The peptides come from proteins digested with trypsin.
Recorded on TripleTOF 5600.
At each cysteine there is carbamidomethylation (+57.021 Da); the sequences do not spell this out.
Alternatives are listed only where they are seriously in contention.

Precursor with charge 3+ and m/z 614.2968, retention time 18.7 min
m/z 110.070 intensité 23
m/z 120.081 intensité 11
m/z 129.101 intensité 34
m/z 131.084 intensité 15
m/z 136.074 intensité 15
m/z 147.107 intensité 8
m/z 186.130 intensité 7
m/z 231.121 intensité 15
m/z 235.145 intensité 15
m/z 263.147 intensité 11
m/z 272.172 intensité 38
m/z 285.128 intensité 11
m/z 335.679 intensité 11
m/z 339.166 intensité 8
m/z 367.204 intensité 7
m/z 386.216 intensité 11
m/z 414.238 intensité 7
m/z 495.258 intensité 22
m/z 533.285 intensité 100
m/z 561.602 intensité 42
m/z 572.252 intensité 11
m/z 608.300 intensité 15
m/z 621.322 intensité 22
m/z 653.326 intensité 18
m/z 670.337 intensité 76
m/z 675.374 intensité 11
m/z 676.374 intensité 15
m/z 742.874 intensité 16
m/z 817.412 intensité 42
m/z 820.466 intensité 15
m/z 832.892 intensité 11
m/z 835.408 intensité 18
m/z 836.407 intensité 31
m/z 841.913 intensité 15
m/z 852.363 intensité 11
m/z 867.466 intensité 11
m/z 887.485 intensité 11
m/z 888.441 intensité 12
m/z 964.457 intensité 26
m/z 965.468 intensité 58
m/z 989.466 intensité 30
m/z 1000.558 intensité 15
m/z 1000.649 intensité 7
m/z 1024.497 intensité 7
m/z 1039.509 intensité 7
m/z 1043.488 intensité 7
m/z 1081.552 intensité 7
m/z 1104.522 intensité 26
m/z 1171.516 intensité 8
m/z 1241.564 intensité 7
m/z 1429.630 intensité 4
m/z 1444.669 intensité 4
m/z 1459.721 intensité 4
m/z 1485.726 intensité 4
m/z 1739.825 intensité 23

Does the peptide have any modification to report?
No, nothing to report.

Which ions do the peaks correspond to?
110.070 [immonium H], 120.081 [immonium F], 272.172 [y2], 335.679 [y5 2+], 339.166 [b4-H2O], 386.216 [y3], 495.258 [y8 2+], 533.285 [y4], 561.602 [y14 3+], 608.300 [parent-H2O 3+], 653.326 [y5-NH3], 670.337 [y5], 817.412 [y6], 832.892 [y14-H2O 2+], 841.913 [y14 2+], 888.441 [y7], 1104.522 [y9], 1171.516 [b11], 1241.564 [y10], 1739.825 [y15]

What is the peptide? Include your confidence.
TGPTDKHDTAFHFNPR
Probability correct: 0.99
Close rivals: none found